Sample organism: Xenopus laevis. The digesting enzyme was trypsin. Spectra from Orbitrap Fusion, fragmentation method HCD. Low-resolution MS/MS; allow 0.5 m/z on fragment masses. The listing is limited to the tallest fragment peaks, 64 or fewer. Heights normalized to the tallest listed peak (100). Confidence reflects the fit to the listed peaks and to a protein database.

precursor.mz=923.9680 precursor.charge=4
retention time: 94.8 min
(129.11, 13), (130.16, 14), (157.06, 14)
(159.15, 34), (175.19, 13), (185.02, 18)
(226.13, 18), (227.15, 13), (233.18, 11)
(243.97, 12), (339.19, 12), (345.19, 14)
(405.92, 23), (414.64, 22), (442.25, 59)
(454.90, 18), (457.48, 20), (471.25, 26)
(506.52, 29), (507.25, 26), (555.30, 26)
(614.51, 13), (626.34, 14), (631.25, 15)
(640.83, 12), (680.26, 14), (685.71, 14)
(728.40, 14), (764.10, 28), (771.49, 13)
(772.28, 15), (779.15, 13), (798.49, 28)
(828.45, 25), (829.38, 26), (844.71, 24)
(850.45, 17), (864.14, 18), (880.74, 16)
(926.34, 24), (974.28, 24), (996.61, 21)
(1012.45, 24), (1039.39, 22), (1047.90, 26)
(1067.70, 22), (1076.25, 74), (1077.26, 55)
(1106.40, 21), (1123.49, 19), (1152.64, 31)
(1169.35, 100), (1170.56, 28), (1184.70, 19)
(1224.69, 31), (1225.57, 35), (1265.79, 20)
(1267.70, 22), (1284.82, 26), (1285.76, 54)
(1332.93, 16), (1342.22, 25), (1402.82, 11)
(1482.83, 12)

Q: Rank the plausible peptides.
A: QIKDTGANLAICQWGFDDEANHLLLQNELPAVR 99%

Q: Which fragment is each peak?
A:
ion	m/z
y1-18	157.06
W immonium	159.15
y1	175.19
y3	345.19
b8^2	414.64
y4	442.25
b9^2	471.25
y5	555.30
b6-17	626.34
y7	798.49
b8	828.45
y8	926.34
y17^2	974.28
b10	1012.45
y9	1039.39
y18^2	1047.90
y19^2	1076.25
y10	1152.64
y20^2	1169.35
y11	1265.79
y22^2	1284.82
y12	1402.82